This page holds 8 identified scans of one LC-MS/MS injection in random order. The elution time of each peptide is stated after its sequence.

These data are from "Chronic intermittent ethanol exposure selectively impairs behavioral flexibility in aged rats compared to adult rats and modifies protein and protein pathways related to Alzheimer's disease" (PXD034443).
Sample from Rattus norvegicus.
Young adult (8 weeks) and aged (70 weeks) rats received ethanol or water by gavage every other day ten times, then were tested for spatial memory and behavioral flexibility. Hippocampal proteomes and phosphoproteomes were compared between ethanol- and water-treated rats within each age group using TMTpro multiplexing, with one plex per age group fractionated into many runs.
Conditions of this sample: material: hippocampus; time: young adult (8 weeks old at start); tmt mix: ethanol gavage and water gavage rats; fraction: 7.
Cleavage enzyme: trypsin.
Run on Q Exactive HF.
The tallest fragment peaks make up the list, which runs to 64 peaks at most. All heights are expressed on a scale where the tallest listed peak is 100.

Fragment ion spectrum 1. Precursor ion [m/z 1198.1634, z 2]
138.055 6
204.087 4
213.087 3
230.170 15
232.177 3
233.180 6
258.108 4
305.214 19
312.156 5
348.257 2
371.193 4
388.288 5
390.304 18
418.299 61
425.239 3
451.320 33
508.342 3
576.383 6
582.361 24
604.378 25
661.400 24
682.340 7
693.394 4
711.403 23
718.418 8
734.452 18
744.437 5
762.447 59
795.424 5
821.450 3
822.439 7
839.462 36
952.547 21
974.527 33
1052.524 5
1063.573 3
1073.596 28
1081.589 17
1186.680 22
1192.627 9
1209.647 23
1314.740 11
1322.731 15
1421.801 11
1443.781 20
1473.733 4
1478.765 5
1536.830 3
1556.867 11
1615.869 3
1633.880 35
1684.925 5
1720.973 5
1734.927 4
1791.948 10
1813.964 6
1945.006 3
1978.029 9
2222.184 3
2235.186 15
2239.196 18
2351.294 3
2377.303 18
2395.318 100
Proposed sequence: [TMTpro]-LWGTPDVIQEIQEMK[TMTpro]
Confidence: 99%
Also possible: none
Labelled peaks:
138.055 6 unassigned
204.087 4 unassigned
213.087 3 int(PD)
230.170 15 unassigned
232.177 3 unassigned
233.180 6 unassigned
258.108 4 int(QE)
305.214 19 tag ion
312.156 5 int(PDV)
348.257 2 unassigned
371.193 4 int(IQE)
388.288 5 unassigned
390.304 18 a1
418.299 61 b1
425.239 3 int(PDVI)
451.320 33 y1
508.342 3 unassigned
576.383 6 a2
582.361 24 y2
604.378 25 b2
661.400 24 b3
682.340 7 int(PDVIQE)
693.394 4 y3-H2O
711.403 23 y3
718.418 8 unassigned
734.452 18 a4
744.437 5 b4-H2O
762.447 59 b4
795.424 5 unassigned
821.450 3 y4-H2O
822.439 7 y4-NH3
839.462 36 y4
952.547 21 y5
974.527 33 b6
1052.524 5 unassigned
1063.573 3 y6-H2O
1073.596 28 b7
1081.589 17 y6
1186.680 22 b8
1192.627 9 y7-NH3
1209.647 23 y7
1314.740 11 b9
1322.731 15 y8
1421.801 11 y9
1443.781 20 b10
1473.733 4 unassigned
1478.765 5 unassigned
1536.830 3 y10
1556.867 11 b11
1615.869 3 y11-H2O
1633.880 35 y11
1684.925 5 b12
1720.973 5 unassigned
1734.927 4 y12
1791.948 10 y13
1813.964 6 b13
1945.006 3 b14
1978.029 9 y14
2222.184 3 unassigned
2235.186 15 unassigned
2239.196 18 unassigned
2351.294 3 unassigned
2377.303 18 unassigned
2395.318 100 parent
Retention time: 106.1 min

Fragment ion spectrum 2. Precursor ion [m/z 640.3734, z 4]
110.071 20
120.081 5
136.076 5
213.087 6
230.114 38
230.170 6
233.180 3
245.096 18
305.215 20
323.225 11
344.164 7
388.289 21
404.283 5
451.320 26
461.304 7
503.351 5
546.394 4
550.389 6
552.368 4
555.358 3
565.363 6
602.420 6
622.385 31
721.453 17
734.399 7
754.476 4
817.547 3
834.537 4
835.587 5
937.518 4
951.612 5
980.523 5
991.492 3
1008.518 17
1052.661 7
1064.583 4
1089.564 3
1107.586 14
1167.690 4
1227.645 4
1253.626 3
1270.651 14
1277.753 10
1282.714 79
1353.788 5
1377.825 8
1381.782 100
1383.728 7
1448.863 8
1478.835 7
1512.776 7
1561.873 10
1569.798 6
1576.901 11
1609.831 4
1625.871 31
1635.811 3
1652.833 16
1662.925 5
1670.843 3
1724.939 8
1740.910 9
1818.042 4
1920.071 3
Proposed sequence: [TMTpro]-VK[TMTpro]DSEDVPM[Oxidation]VLVGNK[TMTpro]
Confidence: 99%
Also possible: none
Labelled peaks:
110.071 20 unassigned
120.081 5 unassigned
136.076 5 unassigned
213.087 6 unassigned
230.114 38 unassigned
230.170 6 unassigned
233.180 3 unassigned
245.096 18 int(PM[Oxidation])
305.215 20 tag ion
323.225 11 unassigned
344.164 7 int(VPM[Oxidation])
388.289 21 unassigned
404.283 5 b1
451.320 26 y1
461.304 7 unassigned
503.351 5 unassigned
546.394 4 unassigned
550.389 6 unassigned
552.368 4 unassigned
555.358 3 unassigned
565.363 6 y2
602.420 6 unassigned
622.385 31 y3
721.453 17 y4
734.399 7 unassigned
754.476 4 unassigned
817.547 3 unassigned
834.537 4 y5
835.587 5 unassigned
937.518 4 unassigned
951.612 5 b3
980.523 5 unassigned
991.492 3 unassigned
1008.518 17 unassigned
1052.661 7 unassigned
1064.583 4 unassigned
1089.564 3 unassigned
1107.586 14 unassigned
1167.690 4 b5
1227.645 4 unassigned
1253.626 3 unassigned
1270.651 14 unassigned
1277.753 10 unassigned
1282.714 79 b6
1353.788 5 a7
1377.825 8 unassigned
1381.782 100 b7
1383.728 7 unassigned
1448.863 8 unassigned
1478.835 7 b8
1512.776 7 unassigned
1561.873 10 b9-CH4SO
1569.798 6 unassigned
1576.901 11 unassigned
1609.831 4 unassigned
1625.871 31 b9
1635.811 3 unassigned
1652.833 16 unassigned
1662.925 5 unassigned
1670.843 3 unassigned
1724.939 8 b10
1740.910 9 unassigned
1818.042 4 unassigned
1920.071 3 b12-NH3
Retention time: 74.2 min

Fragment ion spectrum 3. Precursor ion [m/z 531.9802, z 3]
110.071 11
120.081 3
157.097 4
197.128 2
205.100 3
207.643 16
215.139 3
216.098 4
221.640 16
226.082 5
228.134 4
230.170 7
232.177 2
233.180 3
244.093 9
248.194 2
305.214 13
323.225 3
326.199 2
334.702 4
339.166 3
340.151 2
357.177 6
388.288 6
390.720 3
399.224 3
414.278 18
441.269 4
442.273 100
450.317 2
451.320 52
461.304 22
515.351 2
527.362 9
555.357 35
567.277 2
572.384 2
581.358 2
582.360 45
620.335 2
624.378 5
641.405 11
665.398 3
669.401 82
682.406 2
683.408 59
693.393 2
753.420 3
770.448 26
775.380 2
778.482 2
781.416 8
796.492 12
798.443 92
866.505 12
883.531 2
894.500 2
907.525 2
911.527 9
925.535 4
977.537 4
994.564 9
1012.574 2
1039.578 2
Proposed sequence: [TMTpro]-HINELTMK[TMTpro]
Confidence: 99%
Also possible: none
Labelled peaks:
110.071 11 imm H
120.081 3 unassigned
157.097 4 unassigned
197.128 2 int(LT-H2O)
205.100 3 unassigned
207.643 16 unassigned
215.139 3 int(LT)
216.098 4 int(NE-CO)
221.640 16 b1++
226.082 5 int(NE-H2O)
228.134 4 int(IN)
230.170 7 unassigned
232.177 2 unassigned
233.180 3 unassigned
244.093 9 int(NE)
248.194 2 unassigned
305.214 13 tag ion
323.225 3 unassigned
326.199 2 b3-H2O++
334.702 4 unassigned
339.166 3 int(INE-H2O)
340.151 2 unassigned
357.177 6 int(INE)
388.288 6 unassigned
390.720 3 b4-H2O++
399.224 3 unassigned
414.278 18 a1
441.269 4 unassigned
442.273 100 b1
450.317 2 unassigned
451.320 52 y1
461.304 22 unassigned
515.351 2 unassigned
527.362 9 a2
555.357 35 b2
567.277 2 unassigned
572.384 2 unassigned
581.358 2 unassigned
582.360 45 y2
620.335 2 unassigned
624.378 5 unassigned
641.405 11 a3
665.398 3 y3-H2O
669.401 82 b3
682.406 2 unassigned
683.408 59 y3
693.393 2 unassigned
753.420 3 unassigned
770.448 26 a4
775.380 2 unassigned
778.482 2 y4-H2O
781.416 8 b4-NH3
796.492 12 y4
798.443 92 b4
866.505 12 unassigned
883.531 2 a5
894.500 2 b5-NH3
907.525 2 y5-H2O
911.527 9 b5
925.535 4 y5
977.537 4 unassigned
994.564 9 b6-H2O
1012.574 2 b6
1039.578 2 y6
Retention time: 53.9 min

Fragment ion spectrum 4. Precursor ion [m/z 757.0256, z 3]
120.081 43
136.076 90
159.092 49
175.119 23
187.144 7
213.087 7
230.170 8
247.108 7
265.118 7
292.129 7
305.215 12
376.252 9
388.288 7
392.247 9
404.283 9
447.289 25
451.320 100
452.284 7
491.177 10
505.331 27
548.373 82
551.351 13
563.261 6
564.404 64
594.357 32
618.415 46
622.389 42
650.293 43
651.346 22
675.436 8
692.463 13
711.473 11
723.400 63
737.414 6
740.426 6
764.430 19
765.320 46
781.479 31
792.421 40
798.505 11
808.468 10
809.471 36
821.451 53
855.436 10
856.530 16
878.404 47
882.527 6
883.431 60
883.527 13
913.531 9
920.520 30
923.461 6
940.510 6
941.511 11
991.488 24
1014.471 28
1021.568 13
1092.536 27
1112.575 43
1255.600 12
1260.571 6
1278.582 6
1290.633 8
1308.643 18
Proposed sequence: [TMTpro]-AAFEC[Carbamidomethyl]MYTLLDSC[Carbamidomethyl]LDR
Confidence: 99%
Also possible: none
Labelled peaks:
120.081 43 imm F
136.076 90 imm Y
159.092 49 unassigned
175.119 23 y1
187.144 7 unassigned
213.087 7 unassigned
230.170 8 unassigned
247.108 7 unassigned
265.118 7 unassigned
292.129 7 unassigned
305.215 12 tag ion
376.252 9 b1
388.288 7 unassigned
392.247 9 unassigned
404.283 9 unassigned
447.289 25 b2
451.320 100 unassigned
452.284 7 unassigned
491.177 10 unassigned
505.331 27 unassigned
548.373 82 unassigned
551.351 13 unassigned
563.261 6 y4
564.404 64 unassigned
594.357 32 b3
618.415 46 unassigned
622.389 42 unassigned
650.293 43 y5
651.346 22 unassigned
675.436 8 unassigned
692.463 13 unassigned
711.473 11 unassigned
723.400 63 b4
737.414 6 unassigned
740.426 6 unassigned
764.430 19 unassigned
765.320 46 y6
781.479 31 unassigned
792.421 40 unassigned
798.505 11 unassigned
808.468 10 unassigned
809.471 36 unassigned
821.451 53 unassigned
855.436 10 a5
856.530 16 unassigned
878.404 47 y7
882.527 6 unassigned
883.431 60 b5
883.527 13 unassigned
913.531 9 unassigned
920.520 30 unassigned
923.461 6 unassigned
940.510 6 unassigned
941.511 11 unassigned
991.488 24 y8
1014.471 28 b6
1021.568 13 unassigned
1092.536 27 y9
1112.575 43 unassigned
1255.600 12 y10
1260.571 6 b8-H2O
1278.582 6 b8
1290.633 8 unassigned
1308.643 18 unassigned
Probably co-isolated: [TMTpro]-VSC[Carbamidomethyl]LGVTDDGMAVATGSWDSFLK[TMTpro] (4+, m/z 756.89): y1 451.320, y2 564.404, b3 651.346, y3 711.473, b4 764.430, y4 798.505, b5 821.451, y5 913.531, b6 920.520, b7 1021.568, b10 1308.643
Retention time: 105.9 min

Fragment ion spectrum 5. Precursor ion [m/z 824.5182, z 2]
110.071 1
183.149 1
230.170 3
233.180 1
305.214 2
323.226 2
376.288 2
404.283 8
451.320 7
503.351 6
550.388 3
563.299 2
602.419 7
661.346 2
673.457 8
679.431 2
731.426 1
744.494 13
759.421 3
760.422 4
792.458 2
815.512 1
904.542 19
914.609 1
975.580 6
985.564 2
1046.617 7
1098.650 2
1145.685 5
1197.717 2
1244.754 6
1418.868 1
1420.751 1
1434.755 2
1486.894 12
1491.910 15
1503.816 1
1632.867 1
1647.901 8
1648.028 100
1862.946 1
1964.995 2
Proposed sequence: [TMTpro]-VVVAAPQEVK[TMTpro]
Confidence: 99%
Also possible: none
Labelled peaks:
110.071 1 unassigned
183.149 1 unassigned
230.170 3 unassigned
233.180 1 unassigned
305.214 2 tag ion
323.226 2 unassigned
376.288 2 a1
404.283 8 b1
451.320 7 y1
503.351 6 b2
550.388 3 y2
563.299 2 unassigned
602.419 7 b3
661.346 2 unassigned
673.457 8 b4
679.431 2 y3
731.426 1 unassigned
744.494 13 b5
759.421 3 unassigned
760.422 4 unassigned
792.458 2 unassigned
815.512 1 parent-H2O++
904.542 19 y5
914.609 1 unassigned
975.580 6 y6
985.564 2 unassigned
1046.617 7 y7
1098.650 2 b8
1145.685 5 y8
1197.717 2 b9
1244.754 6 y9
1418.868 1 unassigned
1420.751 1 unassigned
1434.755 2 unassigned
1486.894 12 unassigned
1491.910 15 unassigned
1503.816 1 unassigned
1632.867 1 unassigned
1647.901 8 unassigned
1648.028 100 parent
1862.946 1 unassigned
1964.995 2 unassigned
Retention time: 69.5 min

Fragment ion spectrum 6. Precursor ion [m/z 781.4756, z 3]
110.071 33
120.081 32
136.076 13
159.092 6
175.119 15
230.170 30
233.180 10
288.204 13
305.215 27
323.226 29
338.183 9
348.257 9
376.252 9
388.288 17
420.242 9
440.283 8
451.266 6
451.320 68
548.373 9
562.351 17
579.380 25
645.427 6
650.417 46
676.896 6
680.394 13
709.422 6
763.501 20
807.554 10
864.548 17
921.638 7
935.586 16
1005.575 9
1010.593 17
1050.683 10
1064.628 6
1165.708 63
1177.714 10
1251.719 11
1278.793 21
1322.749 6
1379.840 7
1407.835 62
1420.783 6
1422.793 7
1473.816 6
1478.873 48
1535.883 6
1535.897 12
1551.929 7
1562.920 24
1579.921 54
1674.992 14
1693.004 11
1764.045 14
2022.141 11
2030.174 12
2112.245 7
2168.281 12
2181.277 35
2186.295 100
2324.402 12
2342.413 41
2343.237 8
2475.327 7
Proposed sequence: [TMTpro]-AK[TMTpro]IEDLEATLAQK[TMTpro]
Confidence: 99%
Also possible: none
Labelled peaks:
110.071 33 unassigned
120.081 32 unassigned
136.076 13 unassigned
159.092 6 unassigned
175.119 15 unassigned
230.170 30 unassigned
233.180 10 unassigned
288.204 13 unassigned
305.215 27 tag ion
323.226 29 unassigned
338.183 9 unassigned
348.257 9 a1
376.252 9 b1
388.288 17 unassigned
420.242 9 unassigned
440.283 8 unassigned
451.266 6 unassigned
451.320 68 y1
548.373 9 unassigned
562.351 17 y2-NH3
579.380 25 y2
645.427 6 unassigned
650.417 46 y3
676.896 6 unassigned
680.394 13 unassigned
709.422 6 unassigned
763.501 20 y4
807.554 10 unassigned
864.548 17 y5
921.638 7 b3
935.586 16 y6
1005.575 9 unassigned
1010.593 17 unassigned
1050.683 10 b4
1064.628 6 y7
1165.708 63 b5
1177.714 10 y8
1251.719 11 unassigned
1278.793 21 b6
1322.749 6 unassigned
1379.840 7 a7
1407.835 62 b7
1420.783 6 unassigned
1422.793 7 unassigned
1473.816 6 unassigned
1478.873 48 b8
1535.883 6 unassigned
1535.897 12 unassigned
1551.929 7 a9
1562.920 24 unassigned
1579.921 54 b9
1674.992 14 b10-H2O
1693.004 11 b10
1764.045 14 b11
2022.141 11 unassigned
2030.174 12 unassigned
2112.245 7 unassigned
2168.281 12 unassigned
2181.277 35 unassigned
2186.295 100 unassigned
2324.402 12 unassigned
2342.413 41 parent
2343.237 8 unassigned
2475.327 7 unassigned
Retention time: 86.9 min

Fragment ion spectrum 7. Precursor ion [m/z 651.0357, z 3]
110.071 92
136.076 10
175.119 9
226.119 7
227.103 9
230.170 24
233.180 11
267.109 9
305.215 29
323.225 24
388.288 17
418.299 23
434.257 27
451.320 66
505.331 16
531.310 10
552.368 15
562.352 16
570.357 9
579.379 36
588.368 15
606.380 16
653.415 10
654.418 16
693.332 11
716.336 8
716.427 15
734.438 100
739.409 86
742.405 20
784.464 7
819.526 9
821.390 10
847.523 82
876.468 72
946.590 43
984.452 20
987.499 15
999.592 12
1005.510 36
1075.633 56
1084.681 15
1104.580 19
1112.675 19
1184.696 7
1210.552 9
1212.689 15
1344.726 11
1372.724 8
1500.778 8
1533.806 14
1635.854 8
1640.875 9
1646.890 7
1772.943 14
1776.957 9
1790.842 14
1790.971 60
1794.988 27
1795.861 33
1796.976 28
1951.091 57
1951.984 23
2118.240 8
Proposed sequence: [TMTpro]-LSTQLVEHC[Carbamidomethyl]QK[TMTpro]
Confidence: 99%
Also possible: none
Labelled peaks:
110.071 92 imm H
136.076 10 unassigned
175.119 9 unassigned
226.119 7 unassigned
227.103 9 unassigned
230.170 24 unassigned
233.180 11 unassigned
267.109 9 int(EH)
305.215 29 tag ion
323.225 24 unassigned
388.288 17 unassigned
418.299 23 b1
434.257 27 unassigned
451.320 66 y1
505.331 16 b2
531.310 10 unassigned
552.368 15 unassigned
562.352 16 y2-NH3
570.357 9 unassigned
579.379 36 y2
588.368 15 b3-H2O
606.380 16 b3
653.415 10 unassigned
654.418 16 unassigned
693.332 11 unassigned
716.336 8 unassigned
716.427 15 b4-H2O
734.438 100 b4
739.409 86 y3
742.405 20 unassigned
784.464 7 unassigned
819.526 9 a5
821.390 10 unassigned
847.523 82 b5
876.468 72 y4
946.590 43 b6
984.452 20 unassigned
987.499 15 y5-H2O
999.592 12 unassigned
1005.510 36 y5
1075.633 56 b7
1084.681 15 unassigned
1104.580 19 y6
1112.675 19 unassigned
1184.696 7 a8
1210.552 9 unassigned
1212.689 15 b8
1344.726 11 a9
1372.724 8 b9
1500.778 8 b10
1533.806 14 y10
1635.854 8 unassigned
1640.875 9 unassigned
1646.890 7 unassigned
1772.943 14 unassigned
1776.957 9 unassigned
1790.842 14 unassigned
1790.971 60 unassigned
1794.988 27 unassigned
1795.861 33 unassigned
1796.976 28 unassigned
1951.091 57 parent
1951.984 23 unassigned
2118.240 8 unassigned
Retention time: 55.4 min

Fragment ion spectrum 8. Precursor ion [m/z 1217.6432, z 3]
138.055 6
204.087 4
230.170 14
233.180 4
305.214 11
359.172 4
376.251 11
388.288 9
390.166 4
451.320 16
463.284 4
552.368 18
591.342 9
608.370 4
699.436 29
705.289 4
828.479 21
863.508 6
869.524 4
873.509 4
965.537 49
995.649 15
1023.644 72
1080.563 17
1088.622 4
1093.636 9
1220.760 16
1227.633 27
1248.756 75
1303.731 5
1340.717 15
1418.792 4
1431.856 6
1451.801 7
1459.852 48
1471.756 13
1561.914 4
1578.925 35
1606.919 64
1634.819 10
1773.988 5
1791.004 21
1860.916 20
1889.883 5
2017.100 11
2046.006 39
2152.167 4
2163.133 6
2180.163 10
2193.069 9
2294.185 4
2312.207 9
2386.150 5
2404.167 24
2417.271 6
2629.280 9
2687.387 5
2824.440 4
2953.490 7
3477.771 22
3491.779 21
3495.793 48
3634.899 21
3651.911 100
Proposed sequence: [TMTpro]-ASQK[TMTpro]PQPNFPSPEYMIFDHEFTK[TMTpro]
Confidence: 99%
Also possible: none
Labelled peaks:
138.055 6 unassigned
204.087 4 unassigned
230.170 14 unassigned
233.180 4 unassigned
305.214 11 tag ion
359.172 4 int(PNF)
376.251 11 b1
388.288 9 unassigned
390.166 4 int(PEY)
451.320 16 y1
463.284 4 b2
552.368 18 y2
591.342 9 b3
608.370 4 unassigned
699.436 29 y3
705.289 4 int(PSPEYM)
828.479 21 y4
863.508 6 unassigned
869.524 4 unassigned
873.509 4 unassigned
965.537 49 y5
995.649 15 a4
1023.644 72 b4
1080.563 17 y6
1088.622 4 unassigned
1093.636 9 unassigned
1220.760 16 a6
1227.633 27 y7
1248.756 75 b6
1303.731 5 unassigned
1340.717 15 y8
1418.792 4 unassigned
1431.856 6 a8
1451.801 7 unassigned
1459.852 48 b8
1471.756 13 y9
1561.914 4 unassigned
1578.925 35 a9
1606.919 64 b9
1634.819 10 y10
1773.988 5 b11-NH3
1791.004 21 b11
1860.916 20 y12
1889.883 5 unassigned
2017.100 11 b13
2046.006 39 unassigned
2152.167 4 a14
2163.133 6 b14-NH3
2180.163 10 b14
2193.069 9 unassigned
2294.185 4 b15-NH3
2312.207 9 unassigned
2386.150 5 y17-NH3
2404.167 24 unassigned
2417.271 6 unassigned
2629.280 9 unassigned
2687.387 5 unassigned
2824.440 4 unassigned
2953.490 7 unassigned
3477.771 22 unassigned
3491.779 21 unassigned
3495.793 48 unassigned
3634.899 21 unassigned
3651.911 100 unassigned
Retention time: 88.7 min